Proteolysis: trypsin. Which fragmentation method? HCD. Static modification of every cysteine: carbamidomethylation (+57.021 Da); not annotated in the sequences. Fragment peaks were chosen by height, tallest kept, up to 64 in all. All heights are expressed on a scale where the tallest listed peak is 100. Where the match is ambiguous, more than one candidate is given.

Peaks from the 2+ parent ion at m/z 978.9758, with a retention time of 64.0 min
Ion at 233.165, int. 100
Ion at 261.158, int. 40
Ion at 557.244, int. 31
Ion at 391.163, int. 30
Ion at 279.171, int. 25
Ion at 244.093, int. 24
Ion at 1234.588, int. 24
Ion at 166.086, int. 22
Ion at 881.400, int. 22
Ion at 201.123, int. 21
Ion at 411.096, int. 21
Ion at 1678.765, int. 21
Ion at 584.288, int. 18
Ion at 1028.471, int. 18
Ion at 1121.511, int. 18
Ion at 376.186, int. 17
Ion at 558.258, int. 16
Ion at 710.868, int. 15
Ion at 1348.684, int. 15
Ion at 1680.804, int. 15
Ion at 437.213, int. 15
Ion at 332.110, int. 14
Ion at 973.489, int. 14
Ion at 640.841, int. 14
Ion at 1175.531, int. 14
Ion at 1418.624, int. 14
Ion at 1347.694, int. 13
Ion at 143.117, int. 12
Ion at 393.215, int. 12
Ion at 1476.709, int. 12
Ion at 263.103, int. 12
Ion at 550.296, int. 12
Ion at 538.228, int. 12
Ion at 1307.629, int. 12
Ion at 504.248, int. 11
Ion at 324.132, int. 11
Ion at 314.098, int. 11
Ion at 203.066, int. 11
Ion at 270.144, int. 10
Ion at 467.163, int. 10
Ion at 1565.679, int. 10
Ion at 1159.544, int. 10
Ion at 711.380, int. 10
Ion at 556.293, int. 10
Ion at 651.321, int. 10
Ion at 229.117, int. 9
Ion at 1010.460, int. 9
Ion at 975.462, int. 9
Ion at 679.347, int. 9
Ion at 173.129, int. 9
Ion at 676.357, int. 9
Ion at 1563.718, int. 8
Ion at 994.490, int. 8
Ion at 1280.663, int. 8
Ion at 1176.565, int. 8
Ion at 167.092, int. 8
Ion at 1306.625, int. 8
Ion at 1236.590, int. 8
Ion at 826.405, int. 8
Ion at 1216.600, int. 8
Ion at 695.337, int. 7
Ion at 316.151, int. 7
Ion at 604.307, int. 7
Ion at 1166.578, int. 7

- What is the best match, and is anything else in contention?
  LFDQFFGEHLLESDLF, probability 0.99

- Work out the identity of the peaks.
  166.086 [y1], 279.171 [y2], 973.489 [y8], 1159.544 [y10], 1306.625 [y11], 261.158 [b2], 376.186 [b3], 504.248 [b4], 651.321 [b5], 1121.511 [b9], 1234.588 [b10], 1347.694 [b11], 1476.709 [b12], 1563.718 [b13], 1678.765 [b14], 1216.600 [b10-H2O], 233.165 [a2], 314.098 [int. ESD-H2O], 316.151 [int. SDL], 332.110 [int. ESD], 391.163 [int. FDQ], 437.213 [int. GEHL], 538.228 [int. FDQF], 1307.629 [y11 iso1]

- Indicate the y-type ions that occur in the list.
  y1, y2, y8, y10 and y11.

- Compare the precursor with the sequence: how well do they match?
  The calculated value is m/z 978.9725, and the resulting error is +3.3 ppm.

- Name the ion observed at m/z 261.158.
  The peak at m/z 261.158 belongs to b2, i.e. the first 2 residues (LF), charge 1+.

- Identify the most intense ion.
  What appears at m/z 233.165 is a2, namely the first 2 residues (LF), charge 1+, minus CO.